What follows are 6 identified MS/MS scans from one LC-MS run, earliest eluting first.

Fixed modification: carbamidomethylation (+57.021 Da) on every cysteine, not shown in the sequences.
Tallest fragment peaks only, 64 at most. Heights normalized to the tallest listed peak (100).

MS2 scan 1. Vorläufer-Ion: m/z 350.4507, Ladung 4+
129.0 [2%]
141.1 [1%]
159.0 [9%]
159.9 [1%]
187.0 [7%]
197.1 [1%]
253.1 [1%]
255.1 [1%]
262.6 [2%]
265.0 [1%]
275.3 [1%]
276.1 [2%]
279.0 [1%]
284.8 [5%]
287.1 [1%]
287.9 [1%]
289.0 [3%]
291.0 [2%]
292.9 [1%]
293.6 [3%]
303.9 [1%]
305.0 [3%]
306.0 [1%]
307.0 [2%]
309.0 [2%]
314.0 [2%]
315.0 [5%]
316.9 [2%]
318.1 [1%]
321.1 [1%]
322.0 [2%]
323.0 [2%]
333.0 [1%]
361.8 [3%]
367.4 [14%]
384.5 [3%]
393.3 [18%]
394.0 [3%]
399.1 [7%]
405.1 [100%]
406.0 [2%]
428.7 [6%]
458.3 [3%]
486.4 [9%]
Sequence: DALKSVNSRVPGR (firm)
Monoisotopic mass: 1397.7739 Da
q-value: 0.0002
From protein: 3-hydroxy-3-methylglutaryl-coenzyme A reductase (hmg1, Q10283)
Neutral mass: 1397.774 Da
Fragment matches:
129.0 [2%] = unassigned
141.1 [1%] = unassigned
159.0 [9%] = unassigned
159.9 [1%] = unassigned
187.0 [7%] = unassigned
197.1 [1%] = unassigned
253.1 [1%] = unassigned
255.1 [1%] = unassigned
262.6 [2%] = unassigned
265.0 [1%] = unassigned
275.3 [1%] = unassigned
276.1 [2%] = unassigned
279.0 [1%] = unassigned
284.8 [5%] = unassigned
287.1 [1%] = unassigned
287.9 [1%] = unassigned
289.0 [3%] = unassigned
291.0 [2%] = unassigned
292.9 [1%] = unassigned
293.6 [3%] = unassigned
303.9 [1%] = unassigned
305.0 [3%] = unassigned
306.0 [1%] = unassigned
307.0 [2%] = unassigned
309.0 [2%] = unassigned
314.0 [2%] = unassigned
315.0 [5%] = unassigned
316.9 [2%] = unassigned
318.1 [1%] = unassigned
321.1 [1%] = unassigned
322.0 [2%] = unassigned
323.0 [2%] = unassigned
333.0 [1%] = unassigned
361.8 [3%] = unassigned
367.4 [14%] = unassigned
384.5 [3%] = unassigned
393.3 [18%] = unassigned
394.0 [3%] = unassigned
399.1 [7%] = unassigned
405.1 [100%] = unassigned
406.0 [2%] = unassigned
428.7 [6%] = unassigned
458.3 [3%] = unassigned
486.4 [9%] = y9^2 or b9^2

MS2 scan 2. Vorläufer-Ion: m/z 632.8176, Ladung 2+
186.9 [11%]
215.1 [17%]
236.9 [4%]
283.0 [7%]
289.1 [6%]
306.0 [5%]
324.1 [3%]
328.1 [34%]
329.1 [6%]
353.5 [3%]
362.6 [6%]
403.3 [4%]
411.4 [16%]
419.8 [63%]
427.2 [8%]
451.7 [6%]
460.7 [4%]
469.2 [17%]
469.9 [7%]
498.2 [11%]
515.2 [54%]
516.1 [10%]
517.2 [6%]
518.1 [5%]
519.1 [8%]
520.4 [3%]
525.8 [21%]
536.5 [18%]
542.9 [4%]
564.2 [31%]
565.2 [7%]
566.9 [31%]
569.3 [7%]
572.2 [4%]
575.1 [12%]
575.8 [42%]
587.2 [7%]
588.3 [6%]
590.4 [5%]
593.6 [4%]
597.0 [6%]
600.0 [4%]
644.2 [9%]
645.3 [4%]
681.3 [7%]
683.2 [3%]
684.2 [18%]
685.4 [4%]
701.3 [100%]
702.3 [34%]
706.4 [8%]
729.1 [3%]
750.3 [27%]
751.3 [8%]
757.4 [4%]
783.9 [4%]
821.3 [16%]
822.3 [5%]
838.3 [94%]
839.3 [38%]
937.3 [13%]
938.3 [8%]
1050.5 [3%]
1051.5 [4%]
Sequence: DVLVHGEPERN (firm)
Monoisotopic mass: 1263.6208 Da
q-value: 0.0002
From protein: Probable 5-methyltetrahydropteroyltriglutamate--homocysteine methyltransferase (met26, Q9UT19)
Neutral mass: 1263.621 Da
Fragment matches:
186.9 [11%] = a2
215.1 [17%] = b2
236.9 [4%] = unassigned
283.0 [7%] = unassigned
289.1 [6%] = y2
306.0 [5%] = unassigned
324.1 [3%] = unassigned
328.1 [34%] = b3
329.1 [6%] = unassigned
353.5 [3%] = unassigned
362.6 [6%] = unassigned
403.3 [4%] = unassigned
411.4 [16%] = unassigned
419.8 [63%] = y7^2
427.2 [8%] = b4
451.7 [6%] = unassigned
460.7 [4%] = unassigned
469.2 [17%] = y8^2
469.9 [7%] = unassigned
498.2 [11%] = y4-NH3
515.2 [54%] = y4
516.1 [10%] = y4 M+1
517.2 [6%] = unassigned
518.1 [5%] = unassigned
519.1 [8%] = unassigned
520.4 [3%] = unassigned
525.8 [21%] = y9^2
536.5 [18%] = unassigned
542.9 [4%] = unassigned
564.2 [31%] = b5
565.2 [7%] = b5 M+1
566.9 [31%] = b10^2
569.3 [7%] = unassigned
572.2 [4%] = unassigned
575.1 [12%] = unassigned
575.8 [42%] = y10^2
587.2 [7%] = unassigned
588.3 [6%] = unassigned
590.4 [5%] = unassigned
593.6 [4%] = unassigned
597.0 [6%] = unassigned
600.0 [4%] = unassigned
644.2 [9%] = y5
645.3 [4%] = y5 M+1
681.3 [7%] = unassigned
683.2 [3%] = y6-H2O
684.2 [18%] = y6-NH3
685.4 [4%] = y6-NH3 M+1
701.3 [100%] = y6
702.3 [34%] = y6 M+1
706.4 [8%] = unassigned
729.1 [3%] = unassigned
750.3 [27%] = b7
751.3 [8%] = b7 M+1
757.4 [4%] = unassigned
783.9 [4%] = unassigned
821.3 [16%] = y7-NH3
822.3 [5%] = y7-NH3 M+1
838.3 [94%] = y7
839.3 [38%] = y7 M+1
937.3 [13%] = y8
938.3 [8%] = y8 M+1
1050.5 [3%] = y9
1051.5 [4%] = unassigned

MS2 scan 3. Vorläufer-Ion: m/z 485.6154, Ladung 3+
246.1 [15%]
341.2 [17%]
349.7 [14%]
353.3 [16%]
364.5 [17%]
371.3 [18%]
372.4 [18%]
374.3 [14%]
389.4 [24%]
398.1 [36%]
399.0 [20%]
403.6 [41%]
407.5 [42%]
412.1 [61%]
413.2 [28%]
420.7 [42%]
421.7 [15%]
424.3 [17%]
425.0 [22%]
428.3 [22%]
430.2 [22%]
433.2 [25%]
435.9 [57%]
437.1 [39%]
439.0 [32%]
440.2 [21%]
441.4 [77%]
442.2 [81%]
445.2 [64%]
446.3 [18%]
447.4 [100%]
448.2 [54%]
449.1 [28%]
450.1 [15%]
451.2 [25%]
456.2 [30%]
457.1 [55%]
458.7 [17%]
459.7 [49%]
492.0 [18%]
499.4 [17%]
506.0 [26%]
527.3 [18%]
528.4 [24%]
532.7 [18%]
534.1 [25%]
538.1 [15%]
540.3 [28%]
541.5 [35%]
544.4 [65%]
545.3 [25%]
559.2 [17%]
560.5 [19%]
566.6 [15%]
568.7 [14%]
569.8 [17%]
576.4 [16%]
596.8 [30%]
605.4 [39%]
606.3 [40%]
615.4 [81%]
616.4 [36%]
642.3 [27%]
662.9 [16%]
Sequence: DGKKVNPTAVAKNL (firm)
Monoisotopic mass: 1453.8253 Da
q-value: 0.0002
From protein: Small ribosomal subunit protein eS26B (rps2602, Q9UTG4)
Neutral mass: 1453.824 Da
Fragment matches:
246.1 [15%] = y2
341.2 [17%] = unassigned
349.7 [14%] = unassigned
353.3 [16%] = unassigned
364.5 [17%] = unassigned
371.3 [18%] = unassigned
372.4 [18%] = unassigned
374.3 [14%] = y3
389.4 [24%] = unassigned
398.1 [36%] = unassigned
399.0 [20%] = unassigned
403.6 [41%] = unassigned
407.5 [42%] = y8^2
412.1 [61%] = unassigned
413.2 [28%] = unassigned
420.7 [42%] = b8^2
421.7 [15%] = unassigned
424.3 [17%] = unassigned
425.0 [22%] = unassigned
428.3 [22%] = unassigned
430.2 [22%] = unassigned
433.2 [25%] = unassigned
435.9 [57%] = unassigned
437.1 [39%] = unassigned
439.0 [32%] = unassigned
440.2 [21%] = unassigned
441.4 [77%] = unassigned
442.2 [81%] = b13^3
445.2 [64%] = y4
446.3 [18%] = y4 M+1
447.4 [100%] = y13^3 or b9-H2O^2
448.2 [54%] = unassigned
449.1 [28%] = unassigned
450.1 [15%] = unassigned
451.2 [25%] = unassigned
456.2 [30%] = b9^2
457.1 [55%] = unassigned
458.7 [17%] = unassigned
459.7 [49%] = unassigned
492.0 [18%] = unassigned
499.4 [17%] = unassigned
506.0 [26%] = b10^2
527.3 [18%] = unassigned
528.4 [24%] = b5
532.7 [18%] = unassigned
534.1 [25%] = unassigned
538.1 [15%] = unassigned
540.3 [28%] = unassigned
541.5 [35%] = b11^2
544.4 [65%] = y5
545.3 [25%] = y5 M+1
559.2 [17%] = unassigned
560.5 [19%] = unassigned
566.6 [15%] = unassigned
568.7 [14%] = unassigned
569.8 [17%] = unassigned
576.4 [16%] = unassigned
596.8 [30%] = unassigned
605.4 [39%] = b12^2
606.3 [40%] = unassigned
615.4 [81%] = y6
616.4 [36%] = y6 M+1
642.3 [27%] = b6
662.9 [16%] = unassigned

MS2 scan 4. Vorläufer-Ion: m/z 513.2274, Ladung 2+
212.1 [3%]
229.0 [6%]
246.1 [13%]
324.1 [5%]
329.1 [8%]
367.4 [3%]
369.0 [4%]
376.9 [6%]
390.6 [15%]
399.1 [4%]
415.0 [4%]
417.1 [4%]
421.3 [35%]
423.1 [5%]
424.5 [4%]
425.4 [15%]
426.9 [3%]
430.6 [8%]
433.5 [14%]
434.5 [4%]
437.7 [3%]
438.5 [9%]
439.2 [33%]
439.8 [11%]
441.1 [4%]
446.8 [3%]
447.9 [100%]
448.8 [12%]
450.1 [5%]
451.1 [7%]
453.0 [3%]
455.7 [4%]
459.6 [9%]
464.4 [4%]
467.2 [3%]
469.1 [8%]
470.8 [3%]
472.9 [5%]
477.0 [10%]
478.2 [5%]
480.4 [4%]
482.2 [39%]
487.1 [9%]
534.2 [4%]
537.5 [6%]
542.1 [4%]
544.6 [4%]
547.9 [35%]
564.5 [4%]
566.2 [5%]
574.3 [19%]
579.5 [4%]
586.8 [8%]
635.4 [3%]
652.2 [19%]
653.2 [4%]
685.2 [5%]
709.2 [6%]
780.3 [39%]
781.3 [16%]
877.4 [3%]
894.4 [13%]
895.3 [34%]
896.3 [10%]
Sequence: DGRYCGANL (firm)
Monoisotopic mass: 1024.4396 Da
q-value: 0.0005
From protein: Glutamate synthase [NADH] (glt1, Q9C102)
Neutral mass: 1024.440 Da
Fragment matches:
212.1 [3%] = unassigned
229.0 [6%] = unassigned
246.1 [13%] = y2
324.1 [5%] = unassigned
329.1 [8%] = b3
367.4 [3%] = unassigned
369.0 [4%] = unassigned
376.9 [6%] = unassigned
390.6 [15%] = b7^2
399.1 [4%] = unassigned
415.0 [4%] = unassigned
417.1 [4%] = unassigned
421.3 [35%] = unassigned
423.1 [5%] = unassigned
424.5 [4%] = unassigned
425.4 [15%] = unassigned
426.9 [3%] = unassigned
430.6 [8%] = unassigned
433.5 [14%] = unassigned
434.5 [4%] = unassigned
437.7 [3%] = unassigned
438.5 [9%] = unassigned
439.2 [33%] = unassigned
439.8 [11%] = unassigned
441.1 [4%] = unassigned
446.8 [3%] = unassigned
447.9 [100%] = b8^2
448.8 [12%] = unassigned
450.1 [5%] = unassigned
451.1 [7%] = unassigned
453.0 [3%] = unassigned
455.7 [4%] = y8^2
459.6 [9%] = unassigned
464.4 [4%] = unassigned
467.2 [3%] = unassigned
469.1 [8%] = unassigned
470.8 [3%] = unassigned
472.9 [5%] = unassigned
477.0 [10%] = unassigned
478.2 [5%] = unassigned
480.4 [4%] = unassigned
482.2 [39%] = unassigned
487.1 [9%] = unassigned
534.2 [4%] = y5
537.5 [6%] = unassigned
542.1 [4%] = unassigned
544.6 [4%] = unassigned
547.9 [35%] = unassigned
564.5 [4%] = unassigned
566.2 [5%] = unassigned
574.3 [19%] = unassigned
579.5 [4%] = unassigned
586.8 [8%] = unassigned
635.4 [3%] = unassigned
652.2 [19%] = b5
653.2 [4%] = b5 M+1
685.2 [5%] = unassigned
709.2 [6%] = b6
780.3 [39%] = b7
781.3 [16%] = b7 M+1
877.4 [3%] = unassigned
894.4 [13%] = b8
895.3 [34%] = unassigned
896.3 [10%] = unassigned

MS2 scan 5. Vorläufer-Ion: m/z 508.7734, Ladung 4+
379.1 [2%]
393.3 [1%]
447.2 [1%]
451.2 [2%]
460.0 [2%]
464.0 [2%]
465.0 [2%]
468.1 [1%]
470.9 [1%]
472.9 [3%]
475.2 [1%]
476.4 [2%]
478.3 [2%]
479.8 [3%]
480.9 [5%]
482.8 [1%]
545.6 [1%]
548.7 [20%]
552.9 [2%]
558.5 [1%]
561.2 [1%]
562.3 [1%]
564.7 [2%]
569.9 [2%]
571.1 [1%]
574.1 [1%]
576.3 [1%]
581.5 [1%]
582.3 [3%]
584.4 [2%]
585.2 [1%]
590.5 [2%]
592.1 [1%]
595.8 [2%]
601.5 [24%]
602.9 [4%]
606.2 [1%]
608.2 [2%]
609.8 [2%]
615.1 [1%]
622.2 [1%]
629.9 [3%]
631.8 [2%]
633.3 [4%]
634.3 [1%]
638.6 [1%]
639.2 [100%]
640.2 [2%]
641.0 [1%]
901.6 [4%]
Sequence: DGKVTTYKPNRVPSEEIV (good)
Monoisotopic mass: 2031.0637 Da
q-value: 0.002
From protein: Adenosine kinase (ado1, P78825)
Neutral mass: 2031.064 Da
Fragment matches:
379.1 [2%] = unassigned
393.3 [1%] = unassigned
447.2 [1%] = unassigned
451.2 [2%] = unassigned
460.0 [2%] = unassigned
464.0 [2%] = unassigned
465.0 [2%] = unassigned
468.1 [1%] = unassigned
470.9 [1%] = unassigned
472.9 [3%] = unassigned
475.2 [1%] = unassigned
476.4 [2%] = unassigned
478.3 [2%] = unassigned
479.8 [3%] = unassigned
480.9 [5%] = unassigned
482.8 [1%] = unassigned
545.6 [1%] = unassigned
548.7 [20%] = unassigned
552.9 [2%] = b10^2
558.5 [1%] = unassigned
561.2 [1%] = unassigned
562.3 [1%] = unassigned
564.7 [2%] = unassigned
569.9 [2%] = unassigned
571.1 [1%] = unassigned
574.1 [1%] = unassigned
576.3 [1%] = unassigned
581.5 [1%] = unassigned
582.3 [3%] = unassigned
584.4 [2%] = b6-H2O
585.2 [1%] = unassigned
590.5 [2%] = unassigned
592.1 [1%] = unassigned
595.8 [2%] = unassigned
601.5 [24%] = b16^3
602.9 [4%] = unassigned
606.2 [1%] = unassigned
608.2 [2%] = unassigned
609.8 [2%] = unassigned
615.1 [1%] = unassigned
622.2 [1%] = unassigned
629.9 [3%] = unassigned
631.8 [2%] = unassigned
633.3 [4%] = unassigned
634.3 [1%] = unassigned
638.6 [1%] = unassigned
639.2 [100%] = b17^3
640.2 [2%] = unassigned
641.0 [1%] = unassigned
901.6 [4%] = b16^2

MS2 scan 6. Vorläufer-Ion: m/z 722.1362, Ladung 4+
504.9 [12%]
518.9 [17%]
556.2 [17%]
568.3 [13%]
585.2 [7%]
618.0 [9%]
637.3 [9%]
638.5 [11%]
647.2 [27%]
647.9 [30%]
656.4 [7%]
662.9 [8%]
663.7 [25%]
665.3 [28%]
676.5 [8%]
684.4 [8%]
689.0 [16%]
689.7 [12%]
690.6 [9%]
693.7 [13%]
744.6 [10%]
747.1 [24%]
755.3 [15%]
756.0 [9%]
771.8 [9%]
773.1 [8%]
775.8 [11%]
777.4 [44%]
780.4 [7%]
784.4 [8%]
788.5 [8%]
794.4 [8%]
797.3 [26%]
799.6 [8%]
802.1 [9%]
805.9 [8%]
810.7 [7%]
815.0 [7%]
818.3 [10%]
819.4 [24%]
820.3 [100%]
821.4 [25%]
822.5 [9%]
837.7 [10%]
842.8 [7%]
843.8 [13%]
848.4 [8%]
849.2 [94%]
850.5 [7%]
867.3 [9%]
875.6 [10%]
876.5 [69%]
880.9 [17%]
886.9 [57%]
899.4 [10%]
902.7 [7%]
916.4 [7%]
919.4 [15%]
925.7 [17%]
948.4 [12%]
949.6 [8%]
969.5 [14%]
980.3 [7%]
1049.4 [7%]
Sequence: DLLSKVNEHVLKSEPFTKTYYFAR (firm)
Monoisotopic mass: 2884.5123 Da
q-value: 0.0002
From protein: Uncharacterized protein C21B10.08c (SPBC21B10.08c, P78833)
Neutral mass: 2884.516 Da
Fragment matches:
504.9 [12%] = unassigned
518.9 [17%] = b9^2
556.2 [17%] = y4
568.3 [13%] = b10^2
585.2 [7%] = unassigned
618.0 [9%] = unassigned
637.3 [9%] = unassigned
638.5 [11%] = unassigned
647.2 [27%] = unassigned
647.9 [30%] = unassigned
656.4 [7%] = b6
662.9 [8%] = unassigned
663.7 [25%] = unassigned
665.3 [28%] = unassigned
676.5 [8%] = unassigned
684.4 [8%] = unassigned
689.0 [16%] = b12^2
689.7 [12%] = unassigned
690.6 [9%] = unassigned
693.7 [13%] = unassigned
744.6 [10%] = unassigned
747.1 [24%] = unassigned
755.3 [15%] = y12^2
756.0 [9%] = unassigned
771.8 [9%] = unassigned
773.1 [8%] = unassigned
775.8 [11%] = unassigned
777.4 [44%] = y19^3 or b20^3
780.4 [7%] = unassigned
784.4 [8%] = unassigned
788.5 [8%] = unassigned
794.4 [8%] = unassigned
797.3 [26%] = b14^2
799.6 [8%] = unassigned
802.1 [9%] = unassigned
805.9 [8%] = unassigned
810.7 [7%] = unassigned
815.0 [7%] = unassigned
818.3 [10%] = unassigned
819.4 [24%] = y13^2
820.3 [100%] = y6
821.4 [25%] = y6 M+1
822.5 [9%] = unassigned
837.7 [10%] = unassigned
842.8 [7%] = unassigned
843.8 [13%] = unassigned
848.4 [8%] = unassigned
849.2 [94%] = y21^3
850.5 [7%] = unassigned
867.3 [9%] = unassigned
875.6 [10%] = unassigned
876.5 [69%] = unassigned
880.9 [17%] = unassigned
886.9 [57%] = y22^3
899.4 [10%] = b8
902.7 [7%] = unassigned
916.4 [7%] = unassigned
919.4 [15%] = unassigned
925.7 [17%] = y15^2
948.4 [12%] = y7
949.6 [8%] = unassigned
969.5 [14%] = b17^2
980.3 [7%] = unassigned
1049.4 [7%] = unassigned

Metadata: Sample species: Schizosaccharomyces pombe OY26. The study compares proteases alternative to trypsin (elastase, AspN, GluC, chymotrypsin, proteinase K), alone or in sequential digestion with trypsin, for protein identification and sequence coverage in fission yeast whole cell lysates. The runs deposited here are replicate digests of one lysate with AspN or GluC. Sample conditions: strain: oy26; material: whole cell lysate; extract: in-gel digest with AspN. The proteins underwent Asp-N digestion. MS/MS on LTQ Orbitrap Elite, fragmentation by CID. The fragment scans are low resolution (about ±0.5 m/z).